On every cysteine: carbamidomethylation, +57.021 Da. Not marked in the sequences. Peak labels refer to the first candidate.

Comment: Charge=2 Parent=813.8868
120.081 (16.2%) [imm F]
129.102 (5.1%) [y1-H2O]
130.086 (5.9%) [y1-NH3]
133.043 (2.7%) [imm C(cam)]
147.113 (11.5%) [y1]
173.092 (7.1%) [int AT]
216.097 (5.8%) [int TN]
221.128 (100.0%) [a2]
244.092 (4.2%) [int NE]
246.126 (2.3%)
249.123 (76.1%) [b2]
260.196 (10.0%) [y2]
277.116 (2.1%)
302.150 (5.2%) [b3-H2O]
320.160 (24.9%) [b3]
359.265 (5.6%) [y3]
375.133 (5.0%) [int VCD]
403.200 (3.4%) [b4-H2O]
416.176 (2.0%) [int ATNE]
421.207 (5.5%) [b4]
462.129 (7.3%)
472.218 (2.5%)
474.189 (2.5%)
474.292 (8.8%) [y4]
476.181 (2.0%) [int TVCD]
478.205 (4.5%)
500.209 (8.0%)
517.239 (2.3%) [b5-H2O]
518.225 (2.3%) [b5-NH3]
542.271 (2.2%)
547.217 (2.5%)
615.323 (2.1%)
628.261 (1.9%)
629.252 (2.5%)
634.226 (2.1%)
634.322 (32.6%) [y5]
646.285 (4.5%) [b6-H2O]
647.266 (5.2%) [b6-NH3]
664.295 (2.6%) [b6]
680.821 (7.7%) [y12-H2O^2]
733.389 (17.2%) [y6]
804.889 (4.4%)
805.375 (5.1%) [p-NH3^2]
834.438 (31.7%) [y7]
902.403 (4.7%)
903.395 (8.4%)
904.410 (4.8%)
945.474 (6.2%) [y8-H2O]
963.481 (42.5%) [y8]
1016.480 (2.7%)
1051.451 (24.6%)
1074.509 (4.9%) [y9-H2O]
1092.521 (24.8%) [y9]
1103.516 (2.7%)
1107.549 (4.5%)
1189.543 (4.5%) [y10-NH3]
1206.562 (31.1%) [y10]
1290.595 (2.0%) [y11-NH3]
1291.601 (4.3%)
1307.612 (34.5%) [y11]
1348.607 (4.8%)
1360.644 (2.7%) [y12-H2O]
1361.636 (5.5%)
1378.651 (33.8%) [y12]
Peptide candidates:
#1 TFATNEETVCDVIK (prob. 0.99)
Elemental formula: C69H111N17O26S
Monoisotopic mass: 1625.7607 Da
Cleavages seen: 12 of 13
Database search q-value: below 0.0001
Taxon: Nezara viridula

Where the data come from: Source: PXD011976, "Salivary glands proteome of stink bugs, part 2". Sample species: Nezara viridula. Conditions of this sample: material: salivary glands; sex and stage: mature female; extract: soluble protein extract, trypsin digest. Protease for the digest: trypsin. MS used: Q Exactive Plus.